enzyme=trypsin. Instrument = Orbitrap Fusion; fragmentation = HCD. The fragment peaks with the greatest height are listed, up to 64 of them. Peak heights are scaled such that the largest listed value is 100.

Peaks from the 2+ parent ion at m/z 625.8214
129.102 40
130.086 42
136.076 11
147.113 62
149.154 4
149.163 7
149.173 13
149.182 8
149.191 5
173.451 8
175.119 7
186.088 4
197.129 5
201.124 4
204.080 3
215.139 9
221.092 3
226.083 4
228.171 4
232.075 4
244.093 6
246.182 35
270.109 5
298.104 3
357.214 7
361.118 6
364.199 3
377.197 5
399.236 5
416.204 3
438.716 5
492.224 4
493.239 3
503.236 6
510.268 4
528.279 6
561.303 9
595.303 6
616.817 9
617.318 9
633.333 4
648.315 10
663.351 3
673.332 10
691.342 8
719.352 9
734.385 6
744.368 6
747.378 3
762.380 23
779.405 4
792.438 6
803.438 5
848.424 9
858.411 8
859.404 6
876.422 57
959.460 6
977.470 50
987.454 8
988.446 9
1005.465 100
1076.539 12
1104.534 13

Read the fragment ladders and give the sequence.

The uncharged mass of the precursor at m/z 625.8214 (2+) is 1249.628 Da.

b series read N-terminus first; origin at a proton (1.007):
b ion 399.236: +398.229 = a gap, left open
b ion 528.279: +129.043 = E
b ion 691.342: +163.063 = Y
b ion 762.380: +71.038 = A
b ion 876.422: +114.042 = N
b ion 1005.465: +129.043 = E
b ion 1104.534: +99.069 = V
Mass difference, last b ion to MH+ minus H2O: 128.09 = K

What the steps support is [398.229 Da]EYANEVK; they leave the rest open.

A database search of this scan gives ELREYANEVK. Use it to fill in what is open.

398.229: ELR, 398.228 by calculation
The peptide's calculated mass is 1249.630 Da.

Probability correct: 99%
Peak labels: 147.113 = y1 | 246.182 = y2 | 561.303 = y9++ | 399.236 = b3 | 528.279 = b4 | 691.342 = b5 | 762.380 = b6 | 876.422 = b7 | 438.716 = b7++ | 1005.465 = b8 | 503.236 = b8++ | 1104.534 = b9 | 129.102 = y1-H2O | 130.086 = y1-NH3 | 228.171 = y2-H2O | 357.214 = y3-H2O | 510.268 = b4-H2O | 673.332 = b5-H2O | 744.368 = b6-H2O | 858.411 = b7-H2O | 859.404 = b7-NH3 | 987.454 = b8-H2O | 988.446 = b8-NH3 | 215.139 = a2 | 663.351 = a5 | 734.385 = a6 | 848.424 = a7 | 977.470 = a8 | 1076.539 = a9 | 616.817 = precursor-H2O++ | 186.088 = int. AN | 226.083 = int. NE-H2O | 244.093 = int. NE | 136.076 = immonium Y | 617.318 = precursor-H2O++ iso1